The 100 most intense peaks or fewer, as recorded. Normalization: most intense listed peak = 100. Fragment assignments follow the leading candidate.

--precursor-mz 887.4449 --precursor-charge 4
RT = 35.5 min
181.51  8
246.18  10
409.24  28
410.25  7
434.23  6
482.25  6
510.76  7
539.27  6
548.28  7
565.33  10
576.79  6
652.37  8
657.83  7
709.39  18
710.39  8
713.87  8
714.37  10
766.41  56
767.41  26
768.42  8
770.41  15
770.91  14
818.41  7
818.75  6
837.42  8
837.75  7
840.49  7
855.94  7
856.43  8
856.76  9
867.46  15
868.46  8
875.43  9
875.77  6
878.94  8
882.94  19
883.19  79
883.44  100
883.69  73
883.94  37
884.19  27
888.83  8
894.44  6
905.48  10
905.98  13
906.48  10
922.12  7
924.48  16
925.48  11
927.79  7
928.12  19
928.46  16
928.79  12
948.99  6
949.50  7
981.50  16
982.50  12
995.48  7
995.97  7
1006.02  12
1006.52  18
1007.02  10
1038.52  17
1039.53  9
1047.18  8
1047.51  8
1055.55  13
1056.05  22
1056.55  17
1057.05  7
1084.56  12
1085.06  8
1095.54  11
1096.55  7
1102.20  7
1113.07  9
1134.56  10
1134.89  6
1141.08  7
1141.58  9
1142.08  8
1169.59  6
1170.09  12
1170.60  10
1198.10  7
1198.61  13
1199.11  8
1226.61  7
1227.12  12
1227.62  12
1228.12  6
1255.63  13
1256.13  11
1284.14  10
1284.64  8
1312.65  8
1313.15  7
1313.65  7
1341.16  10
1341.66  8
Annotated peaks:
- 246.18: y2
- 409.24: y3
- 410.25: y3 M+1
- 434.23: y9^2
- 482.25: y11-H2O^2
- 510.76: y12-H2O^2
- 539.27: y13-H2O^2
- 548.28: y13^2
- 565.33: y5
- 576.79: y14^2
- 652.37: y6
- 709.39: y7
- 710.39: y7 M+1
- 713.87: b12^2
- 714.37: b12^2 M+1
- 766.41: y8
- 767.41: y8 M+1
- 768.42: y8 M+2
- 770.41: b13^2
- 770.91: b13^2 M+1
- 840.49: b7
- 855.94: b16^2
- 867.46: y9
- 868.46: y9 M+1
- 882.94: precursor-H2O^4
- 883.19: precursor-NH3^4
- 883.44: precursor-NH3^4 M+1
- 883.69: precursor-NH3^4 M+2
- 883.94: precursor-NH3^4 M+3
- 905.48: b17^2
- 905.98: b17^2 M+1
- 906.48: b17^2 M+2
- 924.48: y10
- 925.48: y10 M+1
- 927.79: b32^3
- 928.12: b32^3 M+1
- 928.46: b32^3 M+2
- 928.79: b32^3 M+3
- 948.99: b18^2
- 949.50: b18^2 M+1
- 981.50: y11
- 982.50: y11 M+1
- 995.48: y27-H2O^2
- 995.97: y27-H2O^2 M+1
- 1006.02: b20^2
- 1006.52: b20^2 M+1
- 1007.02: b20^2 M+2
- 1038.52: y12
- 1039.53: y12 M+1
- 1055.55: b21^2
- 1056.05: b21^2 M+1
- 1056.55: b21^2 M+2
- 1057.05: b21^2 M+3
- 1095.54: y13
- 1096.55: y13 M+1
- 1134.56: y14-H2O
- 1141.08: b24^2
- 1141.58: b24^2 M+1
- 1142.08: b24^2 M+2
- 1169.59: b25^2
- 1170.09: b25^2 M+1
- 1170.60: b25^2 M+2
- 1198.10: b26^2
- 1198.61: b26^2 M+1
- 1199.11: b26^2 M+2
- 1226.61: b27^2
- 1227.12: b27^2 M+1
- 1227.62: b27^2 M+2
- 1228.12: b27^2 M+3
Sequences that fit:
- LRKDDVLGWDDLLGGGVSGGVGGGGGGGGGGTGGSGVYVK: confident
Formula: C151H240N46O53; Monoisotopic mass: 3545.7499 Da; Share of listed intensity explained: 79%; Protein's organism: Chlamydomonas reinhardtii

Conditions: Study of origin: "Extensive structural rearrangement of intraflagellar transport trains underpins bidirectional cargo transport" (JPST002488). Sample: Chlamydomonas reinhardtii. Experimental condition: strain: CC-4422 (dhc1b-3, mt+); genotype: dhc1b-3 temperature-sensitive dynein-2 heavy chain mutant; material: cilia; treatment: 34 °C for 10 hours, in situ DSSO cross-linking; medium: Tris-acetate-phosphate (TAP); extract: DSSO cross-linked peptides, size exclusion chromatography fraction; fraction: SEC A4. Digestion: trypsin. Spectra were acquired on Orbitrap Eclipse.